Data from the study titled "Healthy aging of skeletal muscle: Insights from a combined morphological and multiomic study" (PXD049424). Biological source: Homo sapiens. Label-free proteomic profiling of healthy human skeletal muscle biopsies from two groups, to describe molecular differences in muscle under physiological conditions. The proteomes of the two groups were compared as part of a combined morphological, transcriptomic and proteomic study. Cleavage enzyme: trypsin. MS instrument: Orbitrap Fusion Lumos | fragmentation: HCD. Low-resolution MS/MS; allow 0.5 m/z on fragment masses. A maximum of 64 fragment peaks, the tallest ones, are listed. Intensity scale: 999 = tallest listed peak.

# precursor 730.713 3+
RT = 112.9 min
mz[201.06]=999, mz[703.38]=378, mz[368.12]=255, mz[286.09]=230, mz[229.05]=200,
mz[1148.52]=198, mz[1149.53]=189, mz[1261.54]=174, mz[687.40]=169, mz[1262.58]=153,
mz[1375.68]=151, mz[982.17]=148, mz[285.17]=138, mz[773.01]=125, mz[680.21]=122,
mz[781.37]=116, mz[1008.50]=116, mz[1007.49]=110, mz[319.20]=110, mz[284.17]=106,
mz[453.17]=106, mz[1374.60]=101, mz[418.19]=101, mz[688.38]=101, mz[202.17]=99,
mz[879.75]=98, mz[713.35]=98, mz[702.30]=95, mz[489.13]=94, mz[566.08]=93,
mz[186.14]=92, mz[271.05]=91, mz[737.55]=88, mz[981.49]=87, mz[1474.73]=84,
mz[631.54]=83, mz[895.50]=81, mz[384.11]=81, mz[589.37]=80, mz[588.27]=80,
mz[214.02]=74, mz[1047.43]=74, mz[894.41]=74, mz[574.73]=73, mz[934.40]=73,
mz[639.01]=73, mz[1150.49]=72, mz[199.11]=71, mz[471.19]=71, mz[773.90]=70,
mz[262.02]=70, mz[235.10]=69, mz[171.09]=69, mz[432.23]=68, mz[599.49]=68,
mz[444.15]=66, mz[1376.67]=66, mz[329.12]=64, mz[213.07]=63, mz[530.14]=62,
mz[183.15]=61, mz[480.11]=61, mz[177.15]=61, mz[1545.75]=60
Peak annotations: 271.05 y2+ +HD, 368.12 y3+ +P, 1047.43 y9+, 1148.52 y10+ +T, 574.73 y10++, 1261.54 y11+ +L, 631.54 y11++, 1374.60 y12+ +L, 737.55 y13++ +V, 773.01 y14++ +A, 879.75 y16++ +NV, 981.49 y18++ +GF, 229.05 b2+ +DI, 286.09 b3+ +G, 530.14 b5-NH3+, 201.06 a2+, 1262.58 y11+ iso1
Candidate sequences:
- DIGFNVAVLLTNLSEHVPHD (high)
PTMs: none
Elemental formula: C98H152N26O31
Theoretical neutral mass: 2189.1117 Da
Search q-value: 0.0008
Source protein: Ryanodine receptor 1 (RYR1, P21817)
Location: 4137-4156
Organism: Homo sapiens
Observed mass: 2189.117 Da
Termini: one end was not made by the enzyme